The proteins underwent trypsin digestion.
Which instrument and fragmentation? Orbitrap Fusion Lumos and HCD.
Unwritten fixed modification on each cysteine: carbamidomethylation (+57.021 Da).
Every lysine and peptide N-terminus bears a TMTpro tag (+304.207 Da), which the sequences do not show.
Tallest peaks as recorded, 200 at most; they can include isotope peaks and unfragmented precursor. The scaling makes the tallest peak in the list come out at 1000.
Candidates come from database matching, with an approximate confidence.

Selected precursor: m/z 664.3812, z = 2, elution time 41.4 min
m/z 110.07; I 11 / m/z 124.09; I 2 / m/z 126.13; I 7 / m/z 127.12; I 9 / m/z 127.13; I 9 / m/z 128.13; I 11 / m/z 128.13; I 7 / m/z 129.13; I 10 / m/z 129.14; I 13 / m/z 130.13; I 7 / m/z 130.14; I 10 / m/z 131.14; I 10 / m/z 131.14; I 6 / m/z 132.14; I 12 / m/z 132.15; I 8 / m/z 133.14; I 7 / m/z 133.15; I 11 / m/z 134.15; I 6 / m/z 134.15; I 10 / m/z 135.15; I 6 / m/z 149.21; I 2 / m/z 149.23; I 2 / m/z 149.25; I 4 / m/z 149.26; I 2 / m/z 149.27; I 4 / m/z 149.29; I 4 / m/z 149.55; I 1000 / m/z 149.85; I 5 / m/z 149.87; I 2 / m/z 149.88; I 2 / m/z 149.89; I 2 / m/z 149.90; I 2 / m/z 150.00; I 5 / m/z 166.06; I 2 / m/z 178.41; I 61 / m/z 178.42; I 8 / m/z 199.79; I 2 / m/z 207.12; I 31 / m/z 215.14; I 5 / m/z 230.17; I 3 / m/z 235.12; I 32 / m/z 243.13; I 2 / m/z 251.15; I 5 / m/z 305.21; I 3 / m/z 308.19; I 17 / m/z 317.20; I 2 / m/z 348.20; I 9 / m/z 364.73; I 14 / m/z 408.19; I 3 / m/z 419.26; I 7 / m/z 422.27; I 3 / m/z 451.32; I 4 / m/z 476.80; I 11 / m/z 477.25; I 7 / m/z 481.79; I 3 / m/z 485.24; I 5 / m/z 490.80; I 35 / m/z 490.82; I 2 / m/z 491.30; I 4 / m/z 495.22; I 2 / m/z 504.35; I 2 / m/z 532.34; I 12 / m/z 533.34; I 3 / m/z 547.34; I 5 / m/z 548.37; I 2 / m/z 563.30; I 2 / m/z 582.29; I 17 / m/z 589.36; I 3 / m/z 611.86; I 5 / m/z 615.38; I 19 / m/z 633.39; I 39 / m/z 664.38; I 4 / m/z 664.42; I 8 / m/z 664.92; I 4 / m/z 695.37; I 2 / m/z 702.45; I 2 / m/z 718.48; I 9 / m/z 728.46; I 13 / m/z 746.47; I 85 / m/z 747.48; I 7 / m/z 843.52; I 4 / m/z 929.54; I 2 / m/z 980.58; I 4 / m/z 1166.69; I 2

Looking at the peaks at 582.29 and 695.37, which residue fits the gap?
The interval measures 113.08 and matches leucine or isoleucine (L/I), residue mass 113.08.

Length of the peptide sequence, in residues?
Residues: 9.

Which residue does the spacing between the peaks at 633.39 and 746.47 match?
The peaks are 113.08 apart, matching leucine or isoleucine (L/I) with residue mass 113.08.

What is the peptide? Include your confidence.
NITLPHLES [99%]

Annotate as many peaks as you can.
110.07 -> H immonium; 126.13 -> tag reporter; 127.12 -> tag reporter; 127.13 -> tag reporter; 128.13 -> tag reporter; 128.13 -> tag reporter; 129.13 -> tag reporter; 129.14 -> tag reporter; 130.13 -> tag reporter; 130.14 -> tag reporter; 131.14 -> tag reporter; 131.14 -> tag reporter; 132.14 -> tag reporter; 132.15 -> tag reporter; 133.14 -> tag reporter; 133.15 -> tag reporter; 134.15 -> tag reporter; 134.15 -> tag reporter; 135.15 -> tag reporter; 305.21 -> tag ion; 419.26 -> b1; 481.79 -> b6-H2O++; 485.24 -> y4; 490.80 -> b6++; 491.30 -> b6++ isotope; 504.35 -> a2; 532.34 -> b2; 533.34 -> b2 isotope; 547.34 -> b7++; 582.29 -> y5; 611.86 -> b8++; 615.38 -> b3-H2O; 633.39 -> b3; 664.38 -> parent++; 695.37 -> y6; 718.48 -> a4; 728.46 -> b4-H2O; 746.47 -> b4; 747.48 -> b4 isotope; 843.52 -> b5; 980.58 -> b6

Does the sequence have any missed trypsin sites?
No site was missed.

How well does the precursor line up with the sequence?
Calculation gives m/z 664.3807, hence an error of +0.8 ppm.

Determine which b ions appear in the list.
b1, b2, b3, b4, b5, b6, b7 and b8.